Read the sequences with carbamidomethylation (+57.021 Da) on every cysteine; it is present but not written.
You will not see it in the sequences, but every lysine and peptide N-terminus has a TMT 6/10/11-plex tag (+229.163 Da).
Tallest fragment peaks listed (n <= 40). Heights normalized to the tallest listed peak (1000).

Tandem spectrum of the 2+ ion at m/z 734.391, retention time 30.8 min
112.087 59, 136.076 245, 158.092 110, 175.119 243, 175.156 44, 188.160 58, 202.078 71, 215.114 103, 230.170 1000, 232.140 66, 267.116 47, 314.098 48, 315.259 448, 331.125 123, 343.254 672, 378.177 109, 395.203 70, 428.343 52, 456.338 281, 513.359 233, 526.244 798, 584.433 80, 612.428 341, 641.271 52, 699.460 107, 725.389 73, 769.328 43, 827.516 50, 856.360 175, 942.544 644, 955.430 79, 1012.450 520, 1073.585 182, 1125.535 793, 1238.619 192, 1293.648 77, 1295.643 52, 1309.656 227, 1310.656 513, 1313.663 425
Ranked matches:
  IIGVSQDMYGR: 99%
Formula: C61[13C]4H107N16[15N]O19S | Monoisotopic mass: 1466.7754 Da | Backbone bonds with an ion: 10 of 10 | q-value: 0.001 | Observed mass: 1466.767 Da | Order taken from the database: none
Peak assignments:
112.087	immonium R-NH3
136.076	immonium Y
158.092	y1-NH3
175.119	y1
215.114	y2-NH3
230.170	intact tag
232.140	y2
315.259	a1
331.125	internal SQD
343.254	b1
378.177	y3-NH3
395.203	y3
428.343	a2
456.338	b2
513.359	b3
526.244	y4
584.433	a4
612.428	b4
641.271	y5
699.460	b5
725.389	prec-H2O 2+
769.328	y6
827.516	b6
856.360	y7
942.544	b7
955.430	y8
1012.450	y9
1073.585	b8
1125.535	y10

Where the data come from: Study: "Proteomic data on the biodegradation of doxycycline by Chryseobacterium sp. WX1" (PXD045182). Taxonomy: Chryseobacterium sp. P567. Sample conditions: strain: WX1; material: cells; time: 24 h; medium: doxycycline degradation medium. Cleaved with trypsin. Tandem mass spectra were obtained on Orbitrap Exploris 480 by means of HCD fragmentation.